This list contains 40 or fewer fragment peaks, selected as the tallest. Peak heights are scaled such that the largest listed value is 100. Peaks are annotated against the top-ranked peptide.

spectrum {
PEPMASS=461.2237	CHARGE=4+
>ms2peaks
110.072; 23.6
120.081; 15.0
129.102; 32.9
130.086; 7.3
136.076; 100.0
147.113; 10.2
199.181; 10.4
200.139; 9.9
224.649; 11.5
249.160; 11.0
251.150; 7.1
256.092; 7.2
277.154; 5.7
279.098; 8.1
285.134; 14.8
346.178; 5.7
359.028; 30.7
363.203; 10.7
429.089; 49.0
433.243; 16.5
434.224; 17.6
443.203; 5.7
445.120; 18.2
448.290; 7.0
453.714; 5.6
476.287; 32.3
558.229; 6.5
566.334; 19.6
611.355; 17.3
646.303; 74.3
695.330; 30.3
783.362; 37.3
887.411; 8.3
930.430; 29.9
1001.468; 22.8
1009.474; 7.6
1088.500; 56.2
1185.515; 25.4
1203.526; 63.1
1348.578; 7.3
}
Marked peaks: y1 +K = 147.113; y4 +TGE = 434.224; y6 +PD = 646.303; y7 +H = 783.362; y8 +F = 930.430; y9 +A = 1001.468; y10 +S = 1088.500; y11 +D = 1203.526; b2 +AK = 200.139; b3 +Y = 363.203; b4 +I = 476.287; y1-H2O = 129.102; y1-NH3 = 130.086; y11-H2O = 1185.515; y12-H2O = 1348.578; b3-NH3 = 346.178; a4 = 448.290; int(YI-CO) = 249.160; int(YI) = 277.154; int(YD) = 279.098; int(FH) = 285.134; int(SAFH) = 443.203; immonium H = 110.072; immonium F = 120.081; immonium Y = 136.076
Matches:
- AKYIYDSAFHPDTGEK - 99%
PTMs: none | Formula: C84H120N20O27 | Calculated monoisotopic mass: 1840.8632 Da | Precursor mass error: +1.4 ppm | Matched intensity: 72% | Bond coverage: 11 of 15 | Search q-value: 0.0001 | Species: Homo sapiens | Order taken from the database: A1-K2, P11-D12, T13-E15

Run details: The sample was taken from Homo sapiens. The sample: strain: HCT116; material: cells; treatment: DSP crosslinking; extract: immunoprecipitation, on-bead tryptic digest. Proteins were cut into peptides with trypsin. Analysis was carried out on Q Exactive Plus. Fragments with a clear isotope pattern were recalculated as singly charged ions.